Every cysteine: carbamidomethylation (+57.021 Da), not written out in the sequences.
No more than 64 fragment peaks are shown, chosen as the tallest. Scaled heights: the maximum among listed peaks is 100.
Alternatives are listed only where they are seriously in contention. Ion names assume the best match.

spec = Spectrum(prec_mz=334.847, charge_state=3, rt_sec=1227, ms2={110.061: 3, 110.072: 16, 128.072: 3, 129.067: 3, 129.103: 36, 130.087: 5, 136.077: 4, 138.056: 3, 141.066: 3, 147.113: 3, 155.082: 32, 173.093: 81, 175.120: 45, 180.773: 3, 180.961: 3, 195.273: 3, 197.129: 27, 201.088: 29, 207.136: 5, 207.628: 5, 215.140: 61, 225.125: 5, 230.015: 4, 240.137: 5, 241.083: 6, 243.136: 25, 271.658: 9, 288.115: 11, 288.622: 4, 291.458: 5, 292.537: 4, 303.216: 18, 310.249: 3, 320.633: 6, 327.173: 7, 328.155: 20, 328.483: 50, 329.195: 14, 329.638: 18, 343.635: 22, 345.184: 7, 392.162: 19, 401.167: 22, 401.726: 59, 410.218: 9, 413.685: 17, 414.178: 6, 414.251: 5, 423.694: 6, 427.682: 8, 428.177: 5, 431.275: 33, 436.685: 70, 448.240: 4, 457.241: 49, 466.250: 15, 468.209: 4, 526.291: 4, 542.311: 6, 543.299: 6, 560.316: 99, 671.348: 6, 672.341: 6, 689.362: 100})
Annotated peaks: y5 689.362, y4 560.316, a2 173.093, internal EL-CO 215.140, y6++ 401.726, y7-H2O++ 457.241, y1 175.120, y3 431.275, b2 201.088, internal EL 243.136, y2 303.216, y7++ 466.250, y4-H2O++ 271.658, y5++ 345.184, y5-NH3 672.341, y4-NH3 543.299, y4-H2O 542.311, y5-H2O 671.348, y3-NH3++ 207.628, internal EL-H2O 225.125, y3-NH3 414.251
ID: AELEEQKR (confident, 99%)
PTMs: none | Chemical formula: C41H71N13O16 | Calculated monoisotopic mass: 1001.5142 Da | Share of listed intensity explained: 57% | Backbone bonds with an ion: 7 of 7 | Source protein: Cingulin (CGN, Q9P2M7) | Organism: Homo sapiens

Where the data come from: The sample was sourced from Homo sapiens. Protease for the digest: trypsin. Fragmented using HCD.